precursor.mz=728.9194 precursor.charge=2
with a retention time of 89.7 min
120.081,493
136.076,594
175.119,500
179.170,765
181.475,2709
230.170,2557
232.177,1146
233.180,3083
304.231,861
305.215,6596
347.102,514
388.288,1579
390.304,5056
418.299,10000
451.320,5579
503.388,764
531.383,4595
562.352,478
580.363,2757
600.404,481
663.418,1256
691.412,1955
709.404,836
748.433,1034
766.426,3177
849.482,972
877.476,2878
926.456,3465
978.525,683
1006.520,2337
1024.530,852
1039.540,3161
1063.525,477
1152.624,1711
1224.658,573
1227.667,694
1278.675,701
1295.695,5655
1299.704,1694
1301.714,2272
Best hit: [+304.2071]-LLC[+57.0215]GEEK[+304.2071]
Chance of being right: 0.99
Lower-ranked matches: -
Chemical formula: C51[13C]14H111N11[15N]4O19S | Calculated monoisotopic mass: 1455.8252 Da | Precursor mass error: -0.7 ppm | Cleavages seen: 6 of 6 | Observed mass: 1455.824 Da | Stretches of unproven order: none
Annotation: {"y1": 451.320, "y2": 580.363, "y3": 709.404, "y4": 766.426, "y5": 926.456, "y6": 1039.540, "b1": 418.299, "b2": 531.383, "b3": 691.412, "b4": 748.433, "b5": 877.476, "b6": 1006.520, "y2-18": 562.352, "a1": 390.304, "a2": 503.388, "a3": 663.418, "a5": 849.482, "a6": 978.525, "int C[+57.0215]GE": 347.102, "intact tag": 305.215}

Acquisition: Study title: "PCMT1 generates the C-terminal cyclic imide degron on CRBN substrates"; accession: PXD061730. Species listed for the study: Homo sapiens and Mus musculus. Conditions of this sample: run type: fraction series; material: hippocampus; tmt channels: wild type and Crbn knockout mice (4 each); fraction: 7. The digestion used trypsin. Acquired on Orbitrap Eclipse with HCD.